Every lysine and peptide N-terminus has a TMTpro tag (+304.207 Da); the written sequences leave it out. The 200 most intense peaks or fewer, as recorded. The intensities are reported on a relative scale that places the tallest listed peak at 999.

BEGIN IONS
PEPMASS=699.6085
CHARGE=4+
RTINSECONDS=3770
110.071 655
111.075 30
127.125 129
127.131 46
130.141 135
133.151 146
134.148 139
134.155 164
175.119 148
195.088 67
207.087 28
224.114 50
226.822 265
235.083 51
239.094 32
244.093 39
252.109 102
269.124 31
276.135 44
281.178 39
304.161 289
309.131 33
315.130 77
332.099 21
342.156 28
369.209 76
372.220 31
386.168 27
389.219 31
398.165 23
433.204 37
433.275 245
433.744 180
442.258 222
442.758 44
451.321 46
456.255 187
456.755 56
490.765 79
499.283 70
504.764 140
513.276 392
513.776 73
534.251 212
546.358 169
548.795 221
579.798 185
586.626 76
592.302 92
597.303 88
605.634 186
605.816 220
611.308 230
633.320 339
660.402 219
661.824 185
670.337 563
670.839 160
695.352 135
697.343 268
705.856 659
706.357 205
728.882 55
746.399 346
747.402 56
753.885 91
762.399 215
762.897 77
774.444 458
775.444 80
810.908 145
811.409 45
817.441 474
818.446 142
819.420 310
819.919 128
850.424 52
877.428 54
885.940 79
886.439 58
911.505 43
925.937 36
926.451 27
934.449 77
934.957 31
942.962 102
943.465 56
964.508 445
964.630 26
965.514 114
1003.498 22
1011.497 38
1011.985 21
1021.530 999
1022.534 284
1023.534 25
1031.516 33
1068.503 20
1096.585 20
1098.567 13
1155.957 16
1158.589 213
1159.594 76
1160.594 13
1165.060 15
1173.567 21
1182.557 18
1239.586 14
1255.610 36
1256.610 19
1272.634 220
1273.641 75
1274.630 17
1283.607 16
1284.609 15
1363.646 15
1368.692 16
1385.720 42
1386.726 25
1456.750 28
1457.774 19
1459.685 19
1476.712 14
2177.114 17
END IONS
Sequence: QINNHNANEAINHGFALVTEER (prob. 99%)
Modified residues: only the fixed ones; Molecular formula: C113[13C]7H188N36[15N]2O39; Precursor error: -0.8 ppm; Explained intensity: 88%; Bonds covered: 21 of 21; Neutral mass: 2794.405 Da; Order not shown by the fragments: none
Fragment assignments:
  175.119 y1 +R
  304.161 y2 +E
  433.204 y3 +E
  534.251 y4 +T
  633.320 y5 +V
  746.399 y6 +L
  817.441 y7 +A
  964.508 y8 +F
  1021.530 y9 +G
  1158.589 y10 +H
  579.798 y10^2
  1272.634 y11 +N
  1385.720 y12 +I
  1456.750 y13 +A
  728.882 y13^2
  850.424 y15^2 +NE
  885.940 y16^2 +A
  942.962 y17^2 +N
  1011.497 y18^2 +H
  433.275 b1 +Q
  546.358 b2 +I
  660.402 b3 +N
  774.444 b4 +N
  911.505 b5 +H
  456.255 b5^2
  513.276 b6^2 +N
  1096.585 b7 +A
  548.795 b7^2
  605.816 b8^2 +N
  670.337 b9^2 +E
  705.856 b10^2 +A
  762.399 b11^2 +I
  819.420 b12^2 +N
  592.302 b13^3 +H
  611.308 b14^3 +G
  1255.610 y11-17
  1368.692 y12-17
  877.428 y16-17^2
  934.449 y17-17^2
  1173.567 y21-17^2
  504.764 b6-17^2
  597.303 b8-17^2
  661.824 b9-17^2
  697.343 b10-17^2
  753.885 b11-17^2
  810.908 b12-17^2
  695.352 p-17^4
  195.088 int. HG
  224.114 int. NH-28
  244.093 int. NE
  252.109 int. NH
  276.135 int. GFA
  309.131 int. NHG
  315.130 int. ANE
  342.156 int. HGF
  386.168 int. ANEA
  389.219 int. GFAL
  110.071 imm H
  127.125 reporter ion
  127.131 reporter ion
  130.141 reporter ion
  133.151 reporter ion
  134.148 reporter ion
  134.155 reporter ion
  111.075 imm H isotope
  456.755 b5^2 isotope
  513.776 b6^2 isotope
  670.839 b9^2 isotope
  706.357 b10^2 isotope
  747.402 y6 isotope
  762.897 b11^2 isotope
  775.444 b4 isotope
  811.409 b12-17^2 isotope
  818.446 y7 isotope
  819.919 b12^2 isotope
  886.439 y16^2 isotope
  934.957 y17-17^2 isotope
  943.465 y17^2 isotope
  965.514 y8 isotope
  1022.534 y9 isotope
  1023.534 y9 2nd isotope
  1159.594 y10 isotope
  1160.594 y10 2nd isotope
  1256.610 y11-17 isotope
  1273.641 y11 isotope
  1386.726 y12 isotope

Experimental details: The peptides come from proteins digested with trypsin. Measurements were performed with Orbitrap Fusion Lumos as the instrument.